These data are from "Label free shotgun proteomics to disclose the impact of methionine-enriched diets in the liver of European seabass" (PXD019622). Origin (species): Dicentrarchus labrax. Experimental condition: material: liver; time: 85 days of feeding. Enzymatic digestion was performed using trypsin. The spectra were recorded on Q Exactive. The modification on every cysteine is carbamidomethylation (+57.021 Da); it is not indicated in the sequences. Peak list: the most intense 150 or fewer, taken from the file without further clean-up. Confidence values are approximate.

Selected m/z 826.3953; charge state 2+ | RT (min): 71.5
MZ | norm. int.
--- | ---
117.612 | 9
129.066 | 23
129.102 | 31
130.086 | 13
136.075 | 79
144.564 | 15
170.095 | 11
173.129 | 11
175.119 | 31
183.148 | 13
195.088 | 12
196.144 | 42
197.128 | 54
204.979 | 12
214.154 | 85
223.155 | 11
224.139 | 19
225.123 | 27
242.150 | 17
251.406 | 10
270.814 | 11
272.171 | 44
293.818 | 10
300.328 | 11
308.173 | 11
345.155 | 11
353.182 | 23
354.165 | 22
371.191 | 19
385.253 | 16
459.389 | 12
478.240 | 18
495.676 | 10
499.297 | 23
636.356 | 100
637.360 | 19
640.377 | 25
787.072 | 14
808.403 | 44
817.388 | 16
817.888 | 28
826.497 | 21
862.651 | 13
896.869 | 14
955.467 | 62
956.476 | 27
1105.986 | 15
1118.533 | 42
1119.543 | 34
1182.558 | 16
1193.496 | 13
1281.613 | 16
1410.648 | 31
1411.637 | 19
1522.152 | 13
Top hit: QIEYYFGDHNLPR 0.99
Mods: none
Formula: C76H106N20O22
Calculated mass: 1650.7791 Da
Error: -1.8 ppm
Share of listed intensity explained: 61%
Cleavages seen: 10 of 12
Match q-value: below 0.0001
Taxon: Dicentrarchus labrax
Annotation: 136.075 -> imm(Y); 175.119 -> y1; 214.154 -> a2; 224.139 -> b2-18; 225.123 -> b2-17; 242.150 -> b2; 272.171 -> y2; 353.182 -> b3-18; 354.165 -> b3-17; 371.191 -> b3; 385.253 -> y3; 478.240 -> y8^2; 499.297 -> y4; 636.356 -> y5; 637.360 -> y5 13C; 808.403 -> y7; 817.388 -> parent-18^2; 817.888 -> parent-17^2; 955.467 -> y8; 956.476 -> y8 13C; 1118.533 -> y9; 1119.543 -> y9 13C; 1410.648 -> y11